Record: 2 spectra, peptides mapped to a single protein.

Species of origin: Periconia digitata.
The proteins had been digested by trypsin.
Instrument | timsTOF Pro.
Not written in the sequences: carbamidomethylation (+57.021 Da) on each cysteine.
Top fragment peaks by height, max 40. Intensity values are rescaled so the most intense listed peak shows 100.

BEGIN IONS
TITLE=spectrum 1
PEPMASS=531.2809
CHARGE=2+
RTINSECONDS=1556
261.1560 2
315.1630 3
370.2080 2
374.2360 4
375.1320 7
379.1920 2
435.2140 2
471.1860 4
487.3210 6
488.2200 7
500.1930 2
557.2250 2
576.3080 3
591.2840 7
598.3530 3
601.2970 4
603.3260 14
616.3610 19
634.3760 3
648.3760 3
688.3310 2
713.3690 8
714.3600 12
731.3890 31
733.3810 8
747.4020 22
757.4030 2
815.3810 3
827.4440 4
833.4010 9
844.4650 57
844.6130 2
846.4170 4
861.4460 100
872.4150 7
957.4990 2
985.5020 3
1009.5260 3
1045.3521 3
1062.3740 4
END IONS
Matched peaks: 261.1560 -> y2 +NK, 374.2360 -> y3 +L, 487.3210 -> y4 +I, 616.3610 -> y5 +E, 747.4020 -> y6 +M, 861.4460 -> y7 +N, 315.1630 -> b3 +SIN, 688.3310 -> b6 +MEI, 598.3530 -> y5-H2O, 957.4990 -> y8-NH3, 375.1320 -> int. NME
Putative peptide: SINMEILNK
Match confidence: 99%
Other contenders: none

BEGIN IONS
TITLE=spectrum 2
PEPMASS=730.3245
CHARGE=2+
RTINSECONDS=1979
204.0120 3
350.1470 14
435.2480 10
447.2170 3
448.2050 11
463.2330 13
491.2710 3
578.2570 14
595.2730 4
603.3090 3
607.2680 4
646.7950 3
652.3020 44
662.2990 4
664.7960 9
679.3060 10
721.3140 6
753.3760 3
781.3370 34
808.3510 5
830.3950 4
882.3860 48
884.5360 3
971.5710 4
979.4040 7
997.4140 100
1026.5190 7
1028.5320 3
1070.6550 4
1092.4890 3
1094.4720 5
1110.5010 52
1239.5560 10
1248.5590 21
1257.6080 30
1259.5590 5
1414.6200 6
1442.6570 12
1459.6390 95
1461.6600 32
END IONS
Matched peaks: 448.2050 -> y4, 595.2730 -> y5 +F, 652.3020 -> y6 +G, 781.3370 -> y7 +E, 882.3860 -> y8 +T, 997.4140 -> y9 +D, 1110.5010 -> y10 +L, 664.7960 -> y12++ +AF, 350.1470 -> b3 +MAF, 463.2330 -> b4 +L, 578.2570 -> b5 +D, 679.3060 -> b6 +T, 808.3510 -> b7 +E, 979.4040 -> y9-H2O, 1092.4890 -> y10-H2O, 1239.5560 -> y11-H2O, 721.3140 -> precursor-H2O++, 1459.6390 -> precursor, 447.2170 -> int. AFLD
Putative peptide: MAFLDTEGFDASR
Match confidence: 99%
Other contenders: none

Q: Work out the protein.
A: Chitin-binding type-1 domain-containing protein (PDIGIT_LOCUS8953, A0A9W4UH58).

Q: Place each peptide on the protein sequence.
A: SINMEILNK (483-491), MAFLDTEGFDASR (767-779).

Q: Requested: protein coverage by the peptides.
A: The peptides cover 22 of the 819 residues, i.e. 3%.